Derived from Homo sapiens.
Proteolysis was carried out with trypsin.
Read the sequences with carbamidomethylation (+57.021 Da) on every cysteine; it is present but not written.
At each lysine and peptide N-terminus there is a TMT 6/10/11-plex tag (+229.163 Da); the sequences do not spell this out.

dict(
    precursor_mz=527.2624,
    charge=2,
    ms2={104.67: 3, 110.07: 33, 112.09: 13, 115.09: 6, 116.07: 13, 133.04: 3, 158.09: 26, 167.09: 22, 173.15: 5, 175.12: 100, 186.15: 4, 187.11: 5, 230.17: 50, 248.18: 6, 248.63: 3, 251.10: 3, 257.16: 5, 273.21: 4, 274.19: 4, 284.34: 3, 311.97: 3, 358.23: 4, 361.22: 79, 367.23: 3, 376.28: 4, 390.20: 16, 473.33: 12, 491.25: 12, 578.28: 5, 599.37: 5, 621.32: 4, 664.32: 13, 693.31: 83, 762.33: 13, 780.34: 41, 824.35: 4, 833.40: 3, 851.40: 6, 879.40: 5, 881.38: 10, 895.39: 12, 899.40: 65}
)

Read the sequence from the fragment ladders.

Converting the precursor at m/z 527.2624 (2+) to neutral mass gives 1052.510 Da.

y ions, from the C-terminus, starting at water plus a proton (19.018):
y1 175.12: +156.10 = R
y2 274.19: +99.07 = V
y3 361.22: +87.03 = S
y(n) 664.32: +303.10 = an unread stretch
MH+ exceeds the last y ion by 389.20, corresponding to C(+57.02) with the terminal +229.16

b ladder as read from the N-terminus, with a proton (1.007) as the base:
b1 390.20: +389.19 = C(+57.02) with the terminal +229.16
b2 491.25: +101.05 = T
b3 578.28: +87.03 = S
b4 693.31: +115.03 = D
b5 780.34: +87.03 = S
b6 879.40: +99.06 = V
Delta (MH+ - H2O - last b): 156.11 = R

Answer: the peptide is CTSDSVR, with calculated mass 1052.512 Da.

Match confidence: confident, 99%
Explained peaks: 175.12 -> y1, 693.31 -> b4, 361.22 -> y3, 230.17 -> intact tag, 780.34 -> b5, 158.09 -> y1-17, 390.20 -> b1, 664.32 -> y6, 762.33 -> b5-18, 112.09 -> Imm-R-17, 491.25 -> b2, 879.40 -> b6, 578.28 -> b3, 257.16 -> y2-17, 187.11 -> internal SV, 274.19 -> y2, 133.04 -> Imm-C(cam)